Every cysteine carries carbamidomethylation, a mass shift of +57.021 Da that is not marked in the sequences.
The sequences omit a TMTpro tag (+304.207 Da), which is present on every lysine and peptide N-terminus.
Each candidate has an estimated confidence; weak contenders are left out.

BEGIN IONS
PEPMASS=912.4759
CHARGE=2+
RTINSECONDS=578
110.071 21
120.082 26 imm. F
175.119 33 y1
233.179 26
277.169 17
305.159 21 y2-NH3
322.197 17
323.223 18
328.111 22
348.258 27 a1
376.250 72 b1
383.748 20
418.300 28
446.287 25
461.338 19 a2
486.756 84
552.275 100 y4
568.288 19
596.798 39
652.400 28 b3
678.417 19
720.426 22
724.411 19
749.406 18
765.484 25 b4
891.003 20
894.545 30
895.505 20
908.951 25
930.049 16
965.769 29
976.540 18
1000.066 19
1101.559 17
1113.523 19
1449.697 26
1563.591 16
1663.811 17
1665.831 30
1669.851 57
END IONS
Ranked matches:
#1 ALYLQYTDETFR [90%]
PTMs: only the fixed ones | Calculated monoisotopic mass: 1822.9426 Da | Mass error: -2.9 ppm | Intensity explained: 31% | Bonds covered: 5 of 11 | Protein match: Ceruloplasmin (CP, P00450)

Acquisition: In terms of species, the sample is from Homo sapiens. Sample details: run type: fraction series; material: spinal cord tissue; extract: high-pH reversed-phase peptide fraction; fraction: 87. The proteins were cleaved with trypsin. For these measurements the instrument was Orbitrap Astral and fragmentation was done by HCD.